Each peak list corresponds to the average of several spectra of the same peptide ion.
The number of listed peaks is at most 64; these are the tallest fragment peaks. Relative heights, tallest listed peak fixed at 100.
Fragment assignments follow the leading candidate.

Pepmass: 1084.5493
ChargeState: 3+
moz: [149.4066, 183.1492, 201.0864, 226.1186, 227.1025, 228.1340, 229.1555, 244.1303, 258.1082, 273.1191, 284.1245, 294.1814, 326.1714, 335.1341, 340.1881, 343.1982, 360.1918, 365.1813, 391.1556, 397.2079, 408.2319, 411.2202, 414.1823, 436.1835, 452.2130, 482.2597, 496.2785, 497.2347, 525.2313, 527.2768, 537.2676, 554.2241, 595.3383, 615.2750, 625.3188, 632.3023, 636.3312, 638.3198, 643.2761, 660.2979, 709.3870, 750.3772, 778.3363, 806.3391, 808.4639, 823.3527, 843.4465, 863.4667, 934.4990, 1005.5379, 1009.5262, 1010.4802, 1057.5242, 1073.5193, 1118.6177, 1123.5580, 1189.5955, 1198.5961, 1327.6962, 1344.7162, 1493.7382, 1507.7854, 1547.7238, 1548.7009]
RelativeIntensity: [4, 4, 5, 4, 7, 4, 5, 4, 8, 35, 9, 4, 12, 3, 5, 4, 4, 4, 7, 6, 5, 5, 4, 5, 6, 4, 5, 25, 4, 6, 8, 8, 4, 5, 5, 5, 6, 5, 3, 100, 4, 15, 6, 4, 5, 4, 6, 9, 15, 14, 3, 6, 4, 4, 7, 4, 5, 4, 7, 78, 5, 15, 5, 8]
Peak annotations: {"1073.5193": "y10", "201.0864": "b2 +AE", "258.1082": "b3 +G", "1009.5262": "y10-CH4SO"}
Proposed peptide: AEGLYLVAVDYPDRYDLPKPPM(+15.99)GPLFLAD (prob. 0.60); else TAPHIMVVERDYPATYERFTSIGPLMEK (prob. 0.10)
More than one sequence is compatible with the scan.

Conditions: Species sampled: Escherichia coli. The method of fragmentation was HCD.